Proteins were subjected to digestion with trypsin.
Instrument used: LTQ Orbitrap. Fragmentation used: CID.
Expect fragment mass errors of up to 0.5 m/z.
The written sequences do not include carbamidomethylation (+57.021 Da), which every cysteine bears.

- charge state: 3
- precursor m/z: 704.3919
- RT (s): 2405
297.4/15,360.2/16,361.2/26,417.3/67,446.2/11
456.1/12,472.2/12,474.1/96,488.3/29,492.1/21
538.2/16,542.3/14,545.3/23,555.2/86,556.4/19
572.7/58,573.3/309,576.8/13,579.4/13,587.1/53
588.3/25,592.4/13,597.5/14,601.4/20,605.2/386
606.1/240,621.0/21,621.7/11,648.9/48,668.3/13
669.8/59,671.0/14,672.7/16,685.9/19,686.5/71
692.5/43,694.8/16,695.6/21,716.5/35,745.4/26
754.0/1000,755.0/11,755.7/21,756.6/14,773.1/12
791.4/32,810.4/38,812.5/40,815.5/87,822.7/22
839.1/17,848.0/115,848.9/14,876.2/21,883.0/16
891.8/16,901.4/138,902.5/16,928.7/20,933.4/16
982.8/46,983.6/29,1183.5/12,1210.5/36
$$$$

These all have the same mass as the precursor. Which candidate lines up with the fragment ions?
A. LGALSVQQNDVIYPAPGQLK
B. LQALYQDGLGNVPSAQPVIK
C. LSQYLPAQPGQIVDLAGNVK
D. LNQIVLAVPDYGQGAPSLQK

LSQYLPAQPGQIVDLAGNVK, listed as C.

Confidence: almost certain, 99%
Identified fragments: 417.3 (y4); 488.3 (y5); 716.5 (y7); 815.5 (y8); 928.7 (y9); 1210.5 (y12); 669.8 (y13²⁺); 754.0 (y15²⁺); 810.4 (y16²⁺); 492.1 (b4); 605.2 (b5); 901.4 (b8); 648.9 (b12²⁺); 812.5 (b15²⁺); 848.0 (b16²⁺); 474.1 (b4-H2O); 902.5 (b8 iso1)